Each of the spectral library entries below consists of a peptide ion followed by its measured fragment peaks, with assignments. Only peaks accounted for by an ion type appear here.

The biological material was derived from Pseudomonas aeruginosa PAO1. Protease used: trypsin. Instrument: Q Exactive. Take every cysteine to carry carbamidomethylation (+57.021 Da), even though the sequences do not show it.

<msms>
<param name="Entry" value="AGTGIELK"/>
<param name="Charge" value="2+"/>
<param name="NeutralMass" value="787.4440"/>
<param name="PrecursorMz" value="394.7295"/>
<productMz>74.061 84.045 84.081 86.097 101.071 129.066 129.102 130.086 147.113 260.196 269.124 321.695 350.205 371.229 385.724 559.345</productMz>
<h>15 18 22 100 9 14 28 10 23 29 7 8 56 6 16 20</h>
<annotation>"immonium T" "immonium E-H2O" "immonium K-NH3" "immonium L/I" "a2" "b2" "y1-H2O" "y1-NH3" "y1" "y2" "b4-H2O" "y6-H2O++" "y7-H2O++" "y3-H2O" "parent-H2O++" "y5"</annotation>
</msms>
Estimated confidence: 98%